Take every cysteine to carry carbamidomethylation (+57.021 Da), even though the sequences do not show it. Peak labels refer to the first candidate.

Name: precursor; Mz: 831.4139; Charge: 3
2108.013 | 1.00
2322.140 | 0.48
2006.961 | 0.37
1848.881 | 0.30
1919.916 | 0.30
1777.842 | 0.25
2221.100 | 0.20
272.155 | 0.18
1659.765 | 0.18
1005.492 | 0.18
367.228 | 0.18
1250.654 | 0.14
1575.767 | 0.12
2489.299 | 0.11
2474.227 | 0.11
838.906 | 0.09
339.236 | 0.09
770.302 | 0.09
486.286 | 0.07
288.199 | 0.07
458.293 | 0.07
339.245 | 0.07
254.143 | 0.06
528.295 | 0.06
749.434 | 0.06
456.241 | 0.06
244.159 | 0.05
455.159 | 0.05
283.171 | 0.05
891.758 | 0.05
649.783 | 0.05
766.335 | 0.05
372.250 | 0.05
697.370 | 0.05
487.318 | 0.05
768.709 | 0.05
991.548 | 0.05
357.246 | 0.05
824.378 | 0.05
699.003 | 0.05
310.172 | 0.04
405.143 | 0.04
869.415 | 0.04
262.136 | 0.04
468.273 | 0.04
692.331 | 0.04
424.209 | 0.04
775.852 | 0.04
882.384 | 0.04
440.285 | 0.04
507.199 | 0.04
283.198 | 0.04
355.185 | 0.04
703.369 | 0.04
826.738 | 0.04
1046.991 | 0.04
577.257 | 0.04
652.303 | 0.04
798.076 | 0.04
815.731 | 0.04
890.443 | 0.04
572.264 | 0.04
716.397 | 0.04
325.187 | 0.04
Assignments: {"y6": 749.434, "y8 +LE": 991.548, "y12": 1575.767, "y13(2+) +T": 838.906, "y14 +T": 1777.842, "y15 +A": 1848.881, "y16 +A": 1919.916, "y17 +S": 2006.961, "y18 +T": 2108.013, "y19 +I": 2221.100, "y20 +T": 2322.140, "b3 +GIT": 272.155, "b5 +IT": 486.286, "y13-NH3": 1659.765, "b4-H2O": 367.228, "b5-H2O": 468.273}
Shortlist: {"GITITSAATTCHWTLEEFTKPK": "firm, 99%"}
Elemental formula: C111H174N28O35S | Theoretical neutral mass: 2491.2417 Da | Mass error: -8.8 ppm | Intensity explained: 59% | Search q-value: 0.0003 | Measured neutral mass: 2491.220 Da | Stretches of unproven order: G1-I2, C11-T14, L15-E16, E17-K22

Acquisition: Proteolysis was carried out with trypsin.